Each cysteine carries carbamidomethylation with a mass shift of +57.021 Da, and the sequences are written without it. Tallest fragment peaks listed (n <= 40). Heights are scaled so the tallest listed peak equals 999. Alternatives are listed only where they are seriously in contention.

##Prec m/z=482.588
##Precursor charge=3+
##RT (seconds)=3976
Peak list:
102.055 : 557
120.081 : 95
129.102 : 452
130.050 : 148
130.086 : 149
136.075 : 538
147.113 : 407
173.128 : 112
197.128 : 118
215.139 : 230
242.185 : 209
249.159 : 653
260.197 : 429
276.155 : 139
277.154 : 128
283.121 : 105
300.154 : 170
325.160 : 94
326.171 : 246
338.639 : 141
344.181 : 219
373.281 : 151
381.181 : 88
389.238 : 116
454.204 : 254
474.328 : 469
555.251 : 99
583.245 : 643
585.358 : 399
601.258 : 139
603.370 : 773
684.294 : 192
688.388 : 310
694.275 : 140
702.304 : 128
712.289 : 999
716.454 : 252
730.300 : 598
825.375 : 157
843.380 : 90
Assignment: EGREEEIETIIK [firm]
Cleavages seen: 7 of 11
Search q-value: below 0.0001
Source protein: NADH-dependent flavin oxidoreductase (BATR1942_10410, A0ABN3ZAP5)
Protein positions: 333-344
Residues the ladder does not order: E1-E5
Assignments: 102.06: a1 | 129.10: y1-H2O | 130.09: y1-NH3 | 147.11: y1 | 197.13: int TI-H2O | 215.14: int TI | 242.19: y2-H2O | 260.20: y2 | 325.16: b3-H2O | 326.17: int IET-H2O | 344.18: int IET | 373.28: y3 | 454.20: b4-H2O | 474.33: y4 | 583.25: b5-H2O | 585.36: y5-H2O | 601.26: b5 | 603.37: y5 | 702.30: a6 | 712.29: b6-H2O | 716.45: y6 | 730.30: b6 | 825.38: b7-H2O | 843.38: b7

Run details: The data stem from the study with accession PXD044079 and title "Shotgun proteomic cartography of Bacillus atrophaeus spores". The sample under study is from Bacillus atrophaeus ATCC 9372. The sample: strain: ATCC 9372; material: spores; extract: SDS-PAGE single band, trypsin digest. The sample was digested using trypsin. Instrument for these spectra: Q Exactive HF.